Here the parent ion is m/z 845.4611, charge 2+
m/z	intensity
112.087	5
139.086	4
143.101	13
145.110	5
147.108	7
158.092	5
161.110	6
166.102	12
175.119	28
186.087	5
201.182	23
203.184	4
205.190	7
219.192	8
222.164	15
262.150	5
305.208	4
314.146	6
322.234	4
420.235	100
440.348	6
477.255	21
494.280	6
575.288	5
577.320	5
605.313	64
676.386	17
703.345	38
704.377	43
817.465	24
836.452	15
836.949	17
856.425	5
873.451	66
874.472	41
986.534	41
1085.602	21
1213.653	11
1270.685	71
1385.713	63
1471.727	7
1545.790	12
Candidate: (+304.21)-N(+0.98)GQVIGIGAGQQSR (99%)
Mass error: -2.1 ppm
Matched intensity: 76%
Cleavages seen: 10 of 13
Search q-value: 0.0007
Matched peaks: y1 at 175.119; y2 at 262.150; y5 at 575.288; y7 at 703.345; y9 at 873.451; y10 at 986.534; y11 at 1085.602; y12 at 1213.653; y13 at 1270.685; b1 at 420.235; b2 at 477.255; b3 at 605.313; b4 at 704.377; b5 at 817.465; b6 at 874.472; y1-NH3 at 158.092; y9-NH3 at 856.425; a3 at 577.320; a4 at 676.386; prec-H2O²⁺ at 836.452; prec-NH3²⁺ at 836.949; internal-GQ at 186.087; internal-GQQ at 314.146; immonium R-NH3 at 112.087

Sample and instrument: Protease for the digest: trypsin. Which instrument? Q Exactive.